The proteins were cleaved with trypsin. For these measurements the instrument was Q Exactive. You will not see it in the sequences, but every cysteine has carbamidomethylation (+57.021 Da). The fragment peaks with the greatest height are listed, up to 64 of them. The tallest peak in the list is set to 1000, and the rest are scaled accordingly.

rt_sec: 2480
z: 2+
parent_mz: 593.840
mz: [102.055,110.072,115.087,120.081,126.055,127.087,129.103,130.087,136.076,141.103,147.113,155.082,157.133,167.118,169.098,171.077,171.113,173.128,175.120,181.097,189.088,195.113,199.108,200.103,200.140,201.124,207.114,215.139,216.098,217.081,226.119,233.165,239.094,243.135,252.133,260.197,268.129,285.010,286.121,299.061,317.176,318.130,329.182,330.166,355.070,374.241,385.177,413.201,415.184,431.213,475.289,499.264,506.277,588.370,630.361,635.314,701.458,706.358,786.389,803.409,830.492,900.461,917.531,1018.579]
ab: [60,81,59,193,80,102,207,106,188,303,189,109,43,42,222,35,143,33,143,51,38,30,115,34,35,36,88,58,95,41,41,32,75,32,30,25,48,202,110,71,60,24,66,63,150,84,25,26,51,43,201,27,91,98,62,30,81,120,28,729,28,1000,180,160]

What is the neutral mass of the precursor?
1185.665 Da, i.e. (m/z − 1.00728) × 2.

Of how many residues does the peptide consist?
Residues: 11.

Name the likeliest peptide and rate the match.
APTSELITNIK (99%)

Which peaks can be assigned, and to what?
147.11  y1+
260.20  y2+
374.24  y3+
475.29  y4+
588.37  y5+
701.46  y6+
830.49  y7+
917.53  y8+
1018.58  y9+
169.10  b2+
129.10  y1-H2O+
130.09  y1-NH3+
252.13  b3-H2O+
141.10  a2+
318.13  internal TSE
329.18  internal ITN
330.17  internal SEL
415.18  internal PTSE
431.21  internal TSEL
102.06  immonium E

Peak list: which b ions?
b2.

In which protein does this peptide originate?
Uncharacterized protein (HMPREF9195_02368, A0AA87TFG2, Treponema medium), residues 486 to 496.

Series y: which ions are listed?
y1, y2, y3, y4, y5, y6, y7, y8 and y9.